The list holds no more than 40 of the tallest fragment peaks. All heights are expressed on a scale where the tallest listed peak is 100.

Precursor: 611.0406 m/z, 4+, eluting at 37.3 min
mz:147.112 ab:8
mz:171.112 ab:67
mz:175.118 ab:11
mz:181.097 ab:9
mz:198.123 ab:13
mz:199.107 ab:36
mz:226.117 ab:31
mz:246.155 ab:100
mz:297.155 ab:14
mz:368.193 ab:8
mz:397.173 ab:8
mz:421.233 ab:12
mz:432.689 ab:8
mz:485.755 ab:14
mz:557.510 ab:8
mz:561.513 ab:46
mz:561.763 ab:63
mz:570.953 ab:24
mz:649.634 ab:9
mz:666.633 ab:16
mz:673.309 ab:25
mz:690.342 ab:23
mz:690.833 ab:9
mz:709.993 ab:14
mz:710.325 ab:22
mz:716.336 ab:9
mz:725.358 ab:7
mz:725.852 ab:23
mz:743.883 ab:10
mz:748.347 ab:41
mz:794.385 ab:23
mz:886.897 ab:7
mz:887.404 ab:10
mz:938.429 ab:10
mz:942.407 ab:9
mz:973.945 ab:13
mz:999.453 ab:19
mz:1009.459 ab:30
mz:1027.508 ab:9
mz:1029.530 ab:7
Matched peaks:
175.118,y1
246.155,y2
181.097,y3^2
421.233,y7^2
485.755,y8^2
690.342,y11^2
725.852,y12^2
794.385,y13^2
938.429,y15^2
973.945,y16^2
649.634,y16^3
1009.459,y17^2
673.309,y17^3
748.347,y19^3
561.513,y19^4
199.107,b2
171.112,a2
198.123,PQ-CO internal
226.117,PQ internal
297.155,PQA internal
368.193,PQAA internal
561.763,y19^4+i
Peptide call: PTPQAAC[Carbamidomethyl]QHAFFDELRNPDAR (99%)
Modified residues: carbamidomethylation on C7
Calculated monoisotopic mass: 2440.1342 Da
Matched intensity: 75%
Bond coverage: 12 of 20
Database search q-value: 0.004
Taxon: Caenorhabditis elegans

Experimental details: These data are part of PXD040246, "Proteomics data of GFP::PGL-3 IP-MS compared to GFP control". The specimen is from Caenorhabditis elegans. Conditions of this sample: material: embryos; treatment: heat stress (26 °C); extract: GFP-Trap immunoprecipitation. Proteolysis: trypsin. Spectra were recorded on Orbitrap Exploris 480 using HCD fragmentation.